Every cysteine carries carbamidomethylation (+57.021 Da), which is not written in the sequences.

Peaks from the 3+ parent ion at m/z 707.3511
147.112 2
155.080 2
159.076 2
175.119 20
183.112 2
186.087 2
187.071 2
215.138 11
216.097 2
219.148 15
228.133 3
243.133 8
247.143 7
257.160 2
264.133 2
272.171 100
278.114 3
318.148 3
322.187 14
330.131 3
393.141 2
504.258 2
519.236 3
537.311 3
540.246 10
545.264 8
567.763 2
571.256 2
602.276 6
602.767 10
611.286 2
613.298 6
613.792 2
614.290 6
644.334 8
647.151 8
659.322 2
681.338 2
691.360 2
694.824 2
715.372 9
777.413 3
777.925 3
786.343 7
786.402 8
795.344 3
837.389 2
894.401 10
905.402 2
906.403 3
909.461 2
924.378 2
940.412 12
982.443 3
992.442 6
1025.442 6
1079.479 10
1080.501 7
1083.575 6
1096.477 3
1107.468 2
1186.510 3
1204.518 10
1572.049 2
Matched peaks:
175.119 → y1+ +R
272.171 → y2+ +P
545.264 → y5+ +GTD
644.334 → y6+ +V
715.372 → y7+ +A
786.402 → y8+ +A
1083.575 → y11+ +PSL
243.133 → b2+ +IE
786.343 → b6+
940.412 → b8+ +PG
519.236 → b9++ +P
567.763 → b10++ +P
264.133 → y5-H2O++
602.276 → b11-H2O++
215.138 → a2+
155.080 → internal-PG
159.076 → internal-GT
228.133 → internal-AVG
Peptide: IETDHW[+3.9949]PGPPSLAAVGTDPR (fairly confident, 85%)
Monoisotopic mass: 2119.0334 Da; Observed mass: 2119.031 Da; Residues the ladder does not order: I1-E2, T3-W6, P7-G8, S11-L12, G16-D18

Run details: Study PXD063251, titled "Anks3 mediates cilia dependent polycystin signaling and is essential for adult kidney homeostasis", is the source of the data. The sample material stems from Mus musculus. Sample conditions: strain: Pkd1 flox/flox; Pax8rtTA; TetOCre; material: primary kidney cell culture; extract: anti-Anks3 immunoprecipitate, 75 kDa gel band. The peptides result from digestion with trypsin. Spectrometer: Q Exactive Plus.